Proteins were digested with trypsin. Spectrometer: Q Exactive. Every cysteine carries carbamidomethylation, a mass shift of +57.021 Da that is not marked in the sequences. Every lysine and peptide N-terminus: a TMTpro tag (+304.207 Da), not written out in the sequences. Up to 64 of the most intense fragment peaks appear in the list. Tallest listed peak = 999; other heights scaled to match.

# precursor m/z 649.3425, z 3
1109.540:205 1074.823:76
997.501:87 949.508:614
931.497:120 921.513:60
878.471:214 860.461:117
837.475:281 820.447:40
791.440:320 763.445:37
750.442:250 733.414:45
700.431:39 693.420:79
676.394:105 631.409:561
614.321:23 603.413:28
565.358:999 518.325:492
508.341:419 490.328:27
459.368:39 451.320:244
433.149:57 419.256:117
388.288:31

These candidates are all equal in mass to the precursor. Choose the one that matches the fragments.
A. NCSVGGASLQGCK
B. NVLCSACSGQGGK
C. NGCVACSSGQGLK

B. For the b and y ions, the match counts are 2 for A, 14 for B and 2 for C.

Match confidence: near certain
Annotation: 451.320: y1; 508.341: y2; 565.358: y3; 693.420: y4; 750.442: y5; 837.475: y6; 997.501: y7; 419.256: b1; 518.325: b2; 631.409: b3; 791.440: b4; 878.471: b5; 949.508: b6; 1109.540: b7; 676.394: y4-NH3; 733.414: y5-NH3; 820.447: y6-NH3; 860.461: b5-H2O; 931.497: b6-H2O; 490.328: a2; 603.413: a3; 763.445: a4; 921.513: a6; 433.149: internal CSGQ